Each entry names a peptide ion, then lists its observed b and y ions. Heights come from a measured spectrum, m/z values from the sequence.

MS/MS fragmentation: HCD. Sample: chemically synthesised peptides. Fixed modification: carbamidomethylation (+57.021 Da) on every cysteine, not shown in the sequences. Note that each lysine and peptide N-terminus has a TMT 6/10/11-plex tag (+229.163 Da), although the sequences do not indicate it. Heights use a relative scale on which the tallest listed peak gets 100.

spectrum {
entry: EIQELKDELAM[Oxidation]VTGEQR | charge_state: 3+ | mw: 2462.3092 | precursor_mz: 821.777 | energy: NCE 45
(175.119, 51%) = y1+
(303.178, 79%) = y2+
(359.213, 100%) = b1+
(432.220, 4%) = y3+
(472.297, 38%) = b2+
(489.242, 45%) = y4+
(590.289, 15%) = y5+
(600.355, 52%) = b3+
(657.887, 61%) = b7++
(689.358, 19%) = y6+
(722.408, 62%) = b8++
(729.398, 58%) = b4+
(778.950, 30%) = b9++
(814.469, 32%) = b10++
(842.482, 24%) = b5+
}

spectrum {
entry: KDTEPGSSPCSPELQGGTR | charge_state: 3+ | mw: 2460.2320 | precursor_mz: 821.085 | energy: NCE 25
(351.731, 50%) = b2++
(466.776, 100%) = b4++
(601.285, 50%) = y11++
(630.845, 100%) = b8++
(631.352, 50%) = y6+
(1201.563, 50%) = y11+
}

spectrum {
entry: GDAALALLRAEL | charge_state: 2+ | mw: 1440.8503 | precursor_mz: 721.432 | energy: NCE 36
(132.102, 4%) = y1+
(287.192, 10%) = b1+
(402.219, 76%) = b2+
(473.256, 16%) = b3+
(488.283, 8%) = y4+
(544.293, 43%) = b4+
(555.845, 46%) = b9++
(591.364, 8%) = b10++
(601.367, 11%) = y5+
(655.885, 33%) = b11++
(657.377, 54%) = b5+
(714.451, 10%) = y6+
(728.414, 100%) = b6+
(785.488, 20%) = y7+
(841.498, 59%) = b7+
(898.572, 11%) = y8+
(954.582, 15%) = b8+
(969.609, 13%) = y9+
(1040.646, 44%) = y10+
(1155.673, 8%) = y11+
}

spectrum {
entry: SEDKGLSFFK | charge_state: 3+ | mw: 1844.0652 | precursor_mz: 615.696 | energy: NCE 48
(317.202, 36%) = b1+
(376.276, 74%) = y1+
(446.245, 37%) = b2+
(459.768, 9%) = b4++
(488.279, 21%) = b5++
(523.344, 39%) = y2+
(544.821, 12%) = b6++
(561.272, 100%) = b3+
(588.337, 13%) = b7++
(642.908, 7%) = y7++
(661.871, 4%) = b8++
(670.413, 18%) = y3+
(735.406, 2%) = b9++
(757.445, 23%) = y4+
(870.529, 5%) = y5+
(918.530, 3%) = b4+
(927.550, 13%) = y6+
(975.551, 6%) = b5+
(1088.635, 2%) = b6+
}